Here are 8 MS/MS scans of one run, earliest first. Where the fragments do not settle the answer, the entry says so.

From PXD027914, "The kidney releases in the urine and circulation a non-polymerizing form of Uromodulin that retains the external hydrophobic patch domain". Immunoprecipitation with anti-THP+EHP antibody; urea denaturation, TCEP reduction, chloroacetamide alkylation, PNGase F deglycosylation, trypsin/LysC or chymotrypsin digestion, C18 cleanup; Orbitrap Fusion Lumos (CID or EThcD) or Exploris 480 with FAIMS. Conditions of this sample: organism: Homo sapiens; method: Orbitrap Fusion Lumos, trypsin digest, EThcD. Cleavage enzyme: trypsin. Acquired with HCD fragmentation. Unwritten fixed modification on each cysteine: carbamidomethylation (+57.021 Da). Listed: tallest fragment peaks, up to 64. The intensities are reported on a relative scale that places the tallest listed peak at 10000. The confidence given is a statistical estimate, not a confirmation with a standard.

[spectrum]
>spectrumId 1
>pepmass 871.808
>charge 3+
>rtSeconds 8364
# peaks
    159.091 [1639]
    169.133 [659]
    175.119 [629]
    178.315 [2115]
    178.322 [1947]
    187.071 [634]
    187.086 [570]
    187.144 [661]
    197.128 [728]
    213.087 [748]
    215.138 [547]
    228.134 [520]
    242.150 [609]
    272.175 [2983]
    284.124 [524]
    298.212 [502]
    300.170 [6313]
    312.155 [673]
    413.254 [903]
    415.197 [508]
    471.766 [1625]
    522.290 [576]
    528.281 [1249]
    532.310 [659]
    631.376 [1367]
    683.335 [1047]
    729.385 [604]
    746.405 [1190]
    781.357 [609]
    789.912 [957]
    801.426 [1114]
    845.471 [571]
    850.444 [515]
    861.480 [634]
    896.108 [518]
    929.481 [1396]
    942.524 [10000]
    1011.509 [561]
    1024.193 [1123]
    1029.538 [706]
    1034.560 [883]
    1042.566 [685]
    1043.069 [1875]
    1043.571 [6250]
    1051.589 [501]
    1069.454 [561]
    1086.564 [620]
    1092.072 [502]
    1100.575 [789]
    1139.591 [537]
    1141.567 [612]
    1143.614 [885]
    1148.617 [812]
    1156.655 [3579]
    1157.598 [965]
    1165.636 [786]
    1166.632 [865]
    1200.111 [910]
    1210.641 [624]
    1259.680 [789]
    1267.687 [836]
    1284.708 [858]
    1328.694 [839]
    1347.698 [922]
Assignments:
- 532.310: y5
- 631.376: y6
- 746.405: y7
- 845.471: y8
- 942.524: y9
- 471.766: y9++
- 1043.571: y10
- 522.290: y10++
- 1156.655: y11
- 1284.708: y12
- 1043.069: y19++
- 1100.575: y20++
- 300.170: b2
- 413.254: b3
- 528.281: b4
- 1051.589: b9
- 1165.636: b10
- 1328.694: b11
- 1267.687: y12-NH3
- 1092.072: y20-NH3++
- 1034.560: b9-NH3
- 1148.617: b10-NH3
- 272.175: a2
- 169.133: int. PV-CO
- 187.144: int. LT-CO
- 197.128: int. PV
- 213.087: int. DP
- 215.138: int. LT
- 228.134: int. LN
- 242.150: int. QL
- 284.124: int. DPA
- 312.155: int. PVD
- 415.197: int. WLD
- 159.091: Imm-W
- 1166.632: b10 M+1
Interpretation: IWLDPAKLNNYQLTPVDVSNAIK selected as M+1
Confidence: confident, 99%
Other possibilities: none close
Modifications: none | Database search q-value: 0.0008

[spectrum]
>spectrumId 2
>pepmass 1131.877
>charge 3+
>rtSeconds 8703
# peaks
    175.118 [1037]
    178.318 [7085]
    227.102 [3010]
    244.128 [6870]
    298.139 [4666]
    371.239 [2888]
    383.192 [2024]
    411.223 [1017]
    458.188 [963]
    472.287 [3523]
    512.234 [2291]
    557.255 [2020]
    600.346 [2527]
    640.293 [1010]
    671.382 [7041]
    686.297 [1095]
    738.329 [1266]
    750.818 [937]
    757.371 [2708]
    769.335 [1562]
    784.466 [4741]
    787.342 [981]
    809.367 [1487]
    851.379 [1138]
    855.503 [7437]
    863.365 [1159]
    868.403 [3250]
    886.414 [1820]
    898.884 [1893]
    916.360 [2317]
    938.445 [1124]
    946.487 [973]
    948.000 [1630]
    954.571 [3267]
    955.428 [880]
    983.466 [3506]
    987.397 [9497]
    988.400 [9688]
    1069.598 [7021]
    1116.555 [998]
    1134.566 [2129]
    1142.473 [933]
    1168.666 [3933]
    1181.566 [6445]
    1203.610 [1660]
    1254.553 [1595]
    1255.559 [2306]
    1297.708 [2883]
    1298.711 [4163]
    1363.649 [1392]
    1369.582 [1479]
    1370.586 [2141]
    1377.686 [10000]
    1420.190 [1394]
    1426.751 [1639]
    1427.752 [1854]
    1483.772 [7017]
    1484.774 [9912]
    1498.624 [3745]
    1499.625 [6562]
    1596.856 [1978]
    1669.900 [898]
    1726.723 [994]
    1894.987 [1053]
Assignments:
- 175.118: y1
- 371.239: y3
- 472.287: y4
- 600.346: y5
- 671.382: y6
- 784.466: y7
- 855.503: y8
- 954.571: y9
- 1069.598: y10
- 1168.666: y11
- 1297.708: y12
- 1426.751: y13
- 1483.772: y14
- 1596.856: y15
- 916.360: b7
- 987.397: b8
- 1254.553: b11
- 1369.582: b12
- 1498.624: b13
- 1420.190: y27-H2O++
- 298.139: int. EAP
- 383.192: int. PGLD
- 411.223: int. PEAL
- 512.234: int. PGLDE
- 988.400: b8 M+1
- 1255.559: b11 M+1
- 1298.711: y12 M+1
- 1370.586: b12 M+1
- 1427.752: y13 M+1
- 1484.774: y14 M+1
- 1499.625: b13 M+1
Interpretation: MQFQHDEAPGLDEPEALGEEVDVALAQTPVR selected as M+2
Confidence: confident, 99%
Other possibilities: none close
Modifications: none | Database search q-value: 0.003

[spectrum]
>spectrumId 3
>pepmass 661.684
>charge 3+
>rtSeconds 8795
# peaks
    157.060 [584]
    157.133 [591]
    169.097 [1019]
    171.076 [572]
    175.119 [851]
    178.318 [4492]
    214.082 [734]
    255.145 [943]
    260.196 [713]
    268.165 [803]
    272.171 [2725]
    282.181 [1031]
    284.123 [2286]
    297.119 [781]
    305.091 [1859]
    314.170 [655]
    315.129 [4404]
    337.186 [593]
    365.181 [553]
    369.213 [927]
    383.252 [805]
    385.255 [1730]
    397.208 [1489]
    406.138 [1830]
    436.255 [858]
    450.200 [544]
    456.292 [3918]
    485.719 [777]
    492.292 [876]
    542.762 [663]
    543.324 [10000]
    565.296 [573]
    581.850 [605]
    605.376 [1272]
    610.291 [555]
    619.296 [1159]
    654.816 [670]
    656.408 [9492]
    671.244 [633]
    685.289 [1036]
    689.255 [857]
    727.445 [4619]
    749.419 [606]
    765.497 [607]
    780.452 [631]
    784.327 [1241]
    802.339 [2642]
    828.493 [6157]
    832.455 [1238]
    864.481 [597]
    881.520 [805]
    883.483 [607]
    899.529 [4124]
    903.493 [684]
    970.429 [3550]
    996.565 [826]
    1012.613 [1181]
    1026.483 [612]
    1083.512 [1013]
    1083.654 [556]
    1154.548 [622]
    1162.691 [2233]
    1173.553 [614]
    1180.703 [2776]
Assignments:
- 175.119: y1
- 272.171: y2
- 385.255: y3
- 456.292: y4
- 543.324: y5
- 656.408: y6
- 727.445: y7
- 828.493: y8
- 899.529: y9
- 1012.613: y10
- 1083.654: y11
- 1180.703: y12
- 305.091: b3
- 406.138: b4
- 689.255: b7
- 802.339: b8
- 970.429: b10
- 1083.512: b11
- 1154.548: b12
- 255.145: y2-NH3
- 881.520: y9-H2O
- 1162.691: y12-H2O
- 581.850: y12-H2O++
- 671.244: b7-H2O
- 784.327: b8-H2O
- 169.097: int. PA
- 282.181: int. LPA
- 284.123: int. PAD
- 369.213: int. SALP
- 397.208: int. PADL
- 565.296: int. PADLPA
Interpretation: SGCTPADLPALATAISALPR selected as M+1
Confidence: confident, 99%
Other possibilities: none close
Modifications: only the fixed ones | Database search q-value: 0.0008

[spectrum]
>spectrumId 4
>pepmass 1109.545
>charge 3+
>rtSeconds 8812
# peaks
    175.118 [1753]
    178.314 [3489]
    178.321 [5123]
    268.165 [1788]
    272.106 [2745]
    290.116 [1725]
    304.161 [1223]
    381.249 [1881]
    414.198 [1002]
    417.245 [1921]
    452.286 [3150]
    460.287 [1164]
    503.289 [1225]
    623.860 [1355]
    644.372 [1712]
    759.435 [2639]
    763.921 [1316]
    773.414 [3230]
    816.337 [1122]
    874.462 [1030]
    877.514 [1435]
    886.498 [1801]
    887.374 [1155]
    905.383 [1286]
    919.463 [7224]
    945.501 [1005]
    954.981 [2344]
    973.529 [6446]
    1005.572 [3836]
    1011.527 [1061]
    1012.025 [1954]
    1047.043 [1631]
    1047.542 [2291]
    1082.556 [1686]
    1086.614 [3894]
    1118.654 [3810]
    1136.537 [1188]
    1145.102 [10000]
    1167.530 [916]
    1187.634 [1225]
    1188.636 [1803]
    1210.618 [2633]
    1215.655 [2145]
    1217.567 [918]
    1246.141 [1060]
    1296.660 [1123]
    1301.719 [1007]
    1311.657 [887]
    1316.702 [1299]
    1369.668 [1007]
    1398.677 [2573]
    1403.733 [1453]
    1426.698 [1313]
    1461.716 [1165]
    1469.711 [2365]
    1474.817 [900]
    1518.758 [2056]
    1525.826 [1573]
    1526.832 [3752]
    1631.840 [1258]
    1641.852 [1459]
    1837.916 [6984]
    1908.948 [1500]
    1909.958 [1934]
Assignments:
- 175.118: y1
- 460.287: y4
- 759.435: y7
- 874.462: y8
- 945.501: y9
- 1082.556: y10
- 1210.618: y11
- 1398.677: y13
- 1469.711: y14
- 1837.916: y18
- 919.463: y18++
- 1908.948: y19
- 954.981: y19++
- 1011.527: y20++
- 1047.043: y21++
- 1145.102: y23++
- 1246.141: y25++
- 1311.657: y26++
- 1461.716: y29++
- 290.116: b3
- 905.383: b9
- 272.106: b3-H2O
- 816.337: b8-H2O
- 887.374: b9-H2O
- 1217.567: b25-NH3++
- 268.165: int. PVA
- 381.249: int. PVAL
- 414.198: int. IGQD
- 452.286: int. PVALA
- 1012.025: y20++ M+1
- 1047.542: y21++ M+1
- 1909.958: y19 M+1
Interpretation: ASMIGQDMAMPVALAPTGLAGMQHADGEILTAR selected as M+2
Confidence: tentative, 50%
Other possibilities: ASMLGQDMAMPVALAPTGLAGMQHADGEILTAR selected as M+2, tentative, 50%

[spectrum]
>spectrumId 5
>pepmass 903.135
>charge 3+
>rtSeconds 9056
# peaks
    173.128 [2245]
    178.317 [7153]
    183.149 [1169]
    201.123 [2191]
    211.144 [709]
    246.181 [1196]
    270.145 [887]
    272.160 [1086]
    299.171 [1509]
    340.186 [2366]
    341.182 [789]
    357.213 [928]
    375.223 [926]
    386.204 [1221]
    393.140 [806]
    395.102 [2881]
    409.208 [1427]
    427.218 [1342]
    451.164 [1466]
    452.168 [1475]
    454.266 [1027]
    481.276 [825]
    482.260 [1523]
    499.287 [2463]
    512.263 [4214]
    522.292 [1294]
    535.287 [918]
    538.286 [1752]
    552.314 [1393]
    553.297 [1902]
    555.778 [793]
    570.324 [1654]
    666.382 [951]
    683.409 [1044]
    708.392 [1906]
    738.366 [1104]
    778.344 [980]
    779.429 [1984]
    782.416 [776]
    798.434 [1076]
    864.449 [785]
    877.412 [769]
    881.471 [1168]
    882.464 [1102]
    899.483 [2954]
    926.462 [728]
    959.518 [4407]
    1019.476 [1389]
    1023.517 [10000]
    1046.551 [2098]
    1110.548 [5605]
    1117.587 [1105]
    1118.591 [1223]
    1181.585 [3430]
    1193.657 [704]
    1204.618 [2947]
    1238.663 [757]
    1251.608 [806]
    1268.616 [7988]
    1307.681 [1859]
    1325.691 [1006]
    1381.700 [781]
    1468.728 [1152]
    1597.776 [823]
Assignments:
- 246.181: y2
- 375.223: y3
- 538.286: y4
- 708.392: y6
- 779.429: y7
- 926.462: y8
- 1023.517: y9
- 512.263: y9++
- 1110.548: y10
- 555.778: y10++
- 1181.585: y11
- 1268.616: y12
- 1381.700: y13
- 1468.728: y14
- 1597.776: y15
- 201.123: b2
- 272.160: b3
- 386.204: b4
- 499.287: b5
- 570.324: b6
- 683.409: b7
- 798.434: b8
- 899.483: b9
- 1238.663: b12
- 1325.691: b13
- 357.213: y3-H2O
- 959.518: y9-CH4SO
- 1046.551: y10-CH4SO
- 1117.587: y11-CH4SO
- 1204.618: y12-CH4SO
- 481.276: b5-H2O
- 482.260: b5-NH3
- 552.314: b6-H2O
- 553.297: b6-NH3
- 666.382: b7-NH3
- 881.471: b9-H2O
- 882.464: b9-NH3
- 1307.681: b13-H2O
- 173.128: a2
- 183.149: int. PI-CO
- 211.144: int. PI
- 299.171: int. LAN
- 340.186: int. PIE
- 427.218: int. LDTP
- 1118.591: y11-CH4SO M+1
Interpretation: SLANLALDTPIESISASPM(+15.99)AGLYEVK selected as M+1
Confidence: confident, 99%
Other possibilities: none close
Modifications: oxidation on M19 | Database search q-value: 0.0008

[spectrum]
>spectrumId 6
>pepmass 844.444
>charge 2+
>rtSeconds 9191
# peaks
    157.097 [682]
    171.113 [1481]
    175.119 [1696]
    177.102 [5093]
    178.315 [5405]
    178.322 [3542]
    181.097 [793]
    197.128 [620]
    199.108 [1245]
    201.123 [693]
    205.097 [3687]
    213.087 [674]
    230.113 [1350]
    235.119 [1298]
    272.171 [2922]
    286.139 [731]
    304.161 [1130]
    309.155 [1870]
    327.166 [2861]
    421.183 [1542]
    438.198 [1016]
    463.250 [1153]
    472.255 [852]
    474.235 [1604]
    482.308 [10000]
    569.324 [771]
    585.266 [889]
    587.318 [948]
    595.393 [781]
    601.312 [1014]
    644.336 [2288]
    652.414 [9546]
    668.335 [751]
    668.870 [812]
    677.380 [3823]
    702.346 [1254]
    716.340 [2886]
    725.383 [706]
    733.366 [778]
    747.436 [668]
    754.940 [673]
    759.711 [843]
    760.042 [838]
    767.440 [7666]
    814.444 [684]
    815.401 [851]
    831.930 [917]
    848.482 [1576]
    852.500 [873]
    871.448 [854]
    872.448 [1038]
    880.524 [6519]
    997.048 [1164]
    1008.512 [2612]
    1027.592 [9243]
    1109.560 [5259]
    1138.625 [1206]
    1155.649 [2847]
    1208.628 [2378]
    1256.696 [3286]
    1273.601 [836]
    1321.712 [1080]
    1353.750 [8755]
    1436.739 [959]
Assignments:
- 175.119: y1
- 272.171: y2
- 482.308: y4
- 595.393: y5
- 652.414: y6
- 767.440: y7
- 880.524: y8
- 1027.592: y9
- 1155.649: y10
- 1256.696: y11
- 1353.750: y12
- 677.380: y12++
- 205.097: b2
- 1138.625: y10-NH3
- 569.324: y10-H2O++
- 668.870: y12-NH3++
- 177.102: a2
- 171.113: int. GL
- 181.097: int. PT-H2O
- 199.108: int. PT
- 230.113: int. TQ
- 286.139: int. LDG
- 309.155: int. PTQ-H2O
- 327.166: int. PTQ
- 474.235: int. PTQF
- 587.318: int. PTQFL
- 702.346: int. PTQFLD
Interpretation: GFEPTQFLDGLPLPR selected as M+1
Confidence: confident, 99%
Other possibilities: none close
Modifications: none | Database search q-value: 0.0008

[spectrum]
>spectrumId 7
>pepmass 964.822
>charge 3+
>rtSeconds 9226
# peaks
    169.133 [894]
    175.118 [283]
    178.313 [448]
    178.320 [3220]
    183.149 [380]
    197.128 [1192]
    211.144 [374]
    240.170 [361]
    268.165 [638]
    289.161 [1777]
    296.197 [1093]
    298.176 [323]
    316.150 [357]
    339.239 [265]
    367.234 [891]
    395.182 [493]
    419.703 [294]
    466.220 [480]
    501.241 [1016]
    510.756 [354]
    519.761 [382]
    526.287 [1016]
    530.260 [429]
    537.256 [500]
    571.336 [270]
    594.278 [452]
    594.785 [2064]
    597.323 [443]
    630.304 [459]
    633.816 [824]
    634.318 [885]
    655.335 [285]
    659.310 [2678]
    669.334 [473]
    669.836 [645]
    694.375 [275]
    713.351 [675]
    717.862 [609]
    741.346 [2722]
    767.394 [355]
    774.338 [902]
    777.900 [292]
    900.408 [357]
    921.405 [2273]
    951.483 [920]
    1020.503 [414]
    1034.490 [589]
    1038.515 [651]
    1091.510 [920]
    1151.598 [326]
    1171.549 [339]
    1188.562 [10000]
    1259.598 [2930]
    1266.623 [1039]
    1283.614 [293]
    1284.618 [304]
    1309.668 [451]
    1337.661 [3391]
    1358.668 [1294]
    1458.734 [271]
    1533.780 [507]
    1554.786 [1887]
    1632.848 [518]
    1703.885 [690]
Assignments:
- 175.118: y1
- 289.161: y2
- 501.241: y4
- 659.310: y6
- 1259.598: y12
- 630.304: y12++
- 1358.668: y13
- 1554.786: y15
- 777.900: y15++
- 395.182: b3
- 466.220: b4
- 537.256: b5
- 594.278: b6
- 741.346: b7
- 419.703: b8++
- 951.483: b9
- 1038.515: b10
- 519.761: b10++
- 1151.598: b11
- 1266.623: b12
- 633.816: b12++
- 1337.661: b13
- 669.334: b13++
- 717.862: b14++
- 1533.780: b15
- 767.394: b15++
- 1632.848: b16
- 1020.503: b10-H2O
- 510.756: b10-H2O++
- 713.351: a7
- 1309.668: a13
- 169.133: int. PV-CO
- 183.149: int. PL-CO
- 197.128: int. PV
- 211.144: int. PL
- 268.165: int. APV
- 296.197: int. PVV
- 298.176: int. PLS
- 316.150: int. SLD
- 367.234: int. APVV
- 526.287: int. PLSLD
- 597.323: int. PLSLDA
- 634.318: b12++ M+1
- 669.836: b13++ M+1
Interpretation: AWHAAGFPLSLDAPVVEPGAFVGTPDNR selected as M+1
Confidence: confident, 98%
Other possibilities: none close
Modifications: none | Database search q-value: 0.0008

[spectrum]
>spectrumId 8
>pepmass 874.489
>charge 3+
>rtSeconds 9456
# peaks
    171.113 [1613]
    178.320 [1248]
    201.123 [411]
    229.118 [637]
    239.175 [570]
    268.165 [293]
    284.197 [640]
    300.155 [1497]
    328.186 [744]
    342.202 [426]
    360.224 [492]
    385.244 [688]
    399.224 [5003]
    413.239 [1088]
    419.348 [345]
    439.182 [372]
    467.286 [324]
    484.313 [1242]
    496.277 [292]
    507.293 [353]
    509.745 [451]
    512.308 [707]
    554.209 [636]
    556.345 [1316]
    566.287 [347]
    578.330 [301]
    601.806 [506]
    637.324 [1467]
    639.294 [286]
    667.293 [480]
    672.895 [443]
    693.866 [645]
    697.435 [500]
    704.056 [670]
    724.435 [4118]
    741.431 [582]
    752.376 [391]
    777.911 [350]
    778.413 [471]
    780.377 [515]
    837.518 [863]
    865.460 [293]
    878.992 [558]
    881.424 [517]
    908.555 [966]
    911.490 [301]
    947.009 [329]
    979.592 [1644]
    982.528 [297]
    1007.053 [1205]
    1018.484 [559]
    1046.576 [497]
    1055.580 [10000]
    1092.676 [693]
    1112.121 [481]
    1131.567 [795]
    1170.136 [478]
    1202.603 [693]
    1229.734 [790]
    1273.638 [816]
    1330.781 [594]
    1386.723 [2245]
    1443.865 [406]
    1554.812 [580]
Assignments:
- 697.435: y7
- 639.294: b5
- 752.376: b6
- 865.460: b7
Interpretation: HCDLLLLPLSDPLDHALPAAGLLR selected as M+1
Confidence: doubtful, 15%
Other possibilities: HCDLLLLPISDPLDHALPAAGLLR selected as M+1, doubtful, 15%